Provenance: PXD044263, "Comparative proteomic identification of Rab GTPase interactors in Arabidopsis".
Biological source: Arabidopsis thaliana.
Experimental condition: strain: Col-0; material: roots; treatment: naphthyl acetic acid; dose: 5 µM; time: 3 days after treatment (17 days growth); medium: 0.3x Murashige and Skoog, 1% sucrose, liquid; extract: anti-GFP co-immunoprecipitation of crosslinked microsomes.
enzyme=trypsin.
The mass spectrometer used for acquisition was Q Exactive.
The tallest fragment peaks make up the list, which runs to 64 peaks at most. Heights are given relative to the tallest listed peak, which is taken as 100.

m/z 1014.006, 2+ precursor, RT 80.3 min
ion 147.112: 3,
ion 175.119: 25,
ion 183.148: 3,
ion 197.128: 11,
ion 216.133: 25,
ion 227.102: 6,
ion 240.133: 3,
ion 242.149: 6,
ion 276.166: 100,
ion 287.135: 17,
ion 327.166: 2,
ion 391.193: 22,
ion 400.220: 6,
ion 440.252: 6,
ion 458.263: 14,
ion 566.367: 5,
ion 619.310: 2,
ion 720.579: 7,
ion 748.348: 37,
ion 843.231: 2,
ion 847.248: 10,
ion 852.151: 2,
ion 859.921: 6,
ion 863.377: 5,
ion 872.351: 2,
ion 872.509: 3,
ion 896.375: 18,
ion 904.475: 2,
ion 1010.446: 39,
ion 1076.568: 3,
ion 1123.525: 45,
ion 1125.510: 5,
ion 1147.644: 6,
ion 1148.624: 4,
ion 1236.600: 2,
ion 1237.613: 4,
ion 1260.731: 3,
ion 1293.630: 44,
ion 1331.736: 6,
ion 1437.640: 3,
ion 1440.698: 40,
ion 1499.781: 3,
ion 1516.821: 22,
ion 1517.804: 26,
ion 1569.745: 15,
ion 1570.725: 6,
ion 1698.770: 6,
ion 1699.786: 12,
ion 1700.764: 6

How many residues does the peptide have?
17 residues.

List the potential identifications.
#1 ISKEEFGLIFDELDDTR - 99%

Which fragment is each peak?
175.119: y(1), 216.133: SK internal, 276.166: y(2), 391.193: y(3), 440.252: b(4)-H2O, 458.263: b(4), 619.310: y(5), 748.348: y(6), 863.377: y(7), 904.475: b(8), 1010.446: y(8), 1123.525: y(9), 1236.600: y(10), 1293.630: y(11), 1440.698: y(12), 1569.745: y(13), 1698.770: y(14), 1699.786: y(14) isotope

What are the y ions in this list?
y1, y2, y3, y5, y6, y7, y8, y9, y10, y11, y12, y13 and y14.

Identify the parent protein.
Two pore calcium channel protein 1 (TPC1, Q94KI8), residues 363 to 379 (not unique: other genes encoding it, 3).

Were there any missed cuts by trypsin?
Missed after K3; count 1.